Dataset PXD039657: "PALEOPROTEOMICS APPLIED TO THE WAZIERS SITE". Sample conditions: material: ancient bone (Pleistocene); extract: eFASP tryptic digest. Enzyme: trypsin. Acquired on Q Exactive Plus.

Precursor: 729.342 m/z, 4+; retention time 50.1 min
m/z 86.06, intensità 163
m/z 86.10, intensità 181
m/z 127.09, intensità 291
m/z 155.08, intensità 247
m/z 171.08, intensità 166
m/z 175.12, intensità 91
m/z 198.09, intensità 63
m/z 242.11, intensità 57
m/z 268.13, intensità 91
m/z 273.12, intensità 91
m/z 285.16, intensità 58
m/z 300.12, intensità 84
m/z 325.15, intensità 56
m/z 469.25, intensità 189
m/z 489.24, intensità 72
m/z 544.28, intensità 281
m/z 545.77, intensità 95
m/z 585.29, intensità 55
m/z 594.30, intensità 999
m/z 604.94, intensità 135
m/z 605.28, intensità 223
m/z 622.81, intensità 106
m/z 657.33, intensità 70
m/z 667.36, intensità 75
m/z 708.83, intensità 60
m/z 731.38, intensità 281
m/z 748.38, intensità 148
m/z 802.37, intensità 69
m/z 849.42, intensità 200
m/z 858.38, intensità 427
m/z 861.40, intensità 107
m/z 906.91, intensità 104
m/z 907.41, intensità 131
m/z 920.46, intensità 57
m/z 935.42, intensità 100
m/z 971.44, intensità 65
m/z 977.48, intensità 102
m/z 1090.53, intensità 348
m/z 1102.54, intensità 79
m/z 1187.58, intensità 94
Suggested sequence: GPP(ox)GPMGPPGLAGPP(ox)GESGREGAP(ox)GAEGSP(ox)GR
Posterior probability: 35%
Lower-ranked matches: none of these (prob. 65%)
Neutral mass: 2913.339 Da
Fragment assignments: 858.38: y18++; 127.09: a2; 155.08: b2; 605.28: y19+++ isotope; 86.10: immonium L/I; 604.94: y19+++; 907.41: y19++ isotope; 861.40: b10; 906.91: y19++; 935.42: y20++; 268.13: b3; 175.12: y1; 300.12: internal P(ox)GE; 1102.54: b13; 489.24: y5; 708.83: y15++; 242.11: internal GAP(ox); 325.15: b4